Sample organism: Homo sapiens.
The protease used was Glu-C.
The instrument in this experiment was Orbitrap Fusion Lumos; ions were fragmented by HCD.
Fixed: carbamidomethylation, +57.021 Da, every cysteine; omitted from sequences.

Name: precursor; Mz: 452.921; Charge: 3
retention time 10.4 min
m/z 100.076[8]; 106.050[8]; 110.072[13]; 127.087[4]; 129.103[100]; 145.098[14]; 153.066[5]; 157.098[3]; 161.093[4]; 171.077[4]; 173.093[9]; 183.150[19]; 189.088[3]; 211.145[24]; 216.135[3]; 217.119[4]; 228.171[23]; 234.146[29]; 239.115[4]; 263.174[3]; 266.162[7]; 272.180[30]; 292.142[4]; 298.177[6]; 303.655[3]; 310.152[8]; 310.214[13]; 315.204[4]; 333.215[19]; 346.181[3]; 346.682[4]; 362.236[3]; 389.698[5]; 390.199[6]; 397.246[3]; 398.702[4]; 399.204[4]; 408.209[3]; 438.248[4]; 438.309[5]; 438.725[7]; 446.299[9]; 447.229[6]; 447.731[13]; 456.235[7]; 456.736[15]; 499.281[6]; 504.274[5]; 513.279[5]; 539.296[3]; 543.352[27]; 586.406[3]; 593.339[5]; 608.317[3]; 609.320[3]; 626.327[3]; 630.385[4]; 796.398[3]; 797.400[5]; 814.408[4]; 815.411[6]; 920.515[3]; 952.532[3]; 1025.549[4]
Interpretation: ATHKTSTSPIVKS
ID confidence: 0.99
Theoretical neutral mass: 1355.7409 Da
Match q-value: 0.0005
Termini: one end was not made by the enzyme
Order not shown by the fragments: A1-T2
Matched peaks:
y1 106.050
y2 234.146
y3 333.215
y4 446.299
y5 543.352
y5++ 272.180
y6 630.385
b2 173.093
b3 310.152
b4 438.248
b5 539.296
b6 626.327
b8 814.408
b9++ 456.235
y2-H2O 216.135
y2-NH3 217.119
y3-H2O 315.204
y5-H2O++ 263.174
b3-H2O 292.142
b6-H2O 608.317
b8-H2O 796.398
b8-H2O++ 398.702
b9-H2O++ 447.229
a2 145.098
int SPI 298.177
int PIV 310.214
int SPIV 397.246
int PIVK 438.309
Imm-H 110.072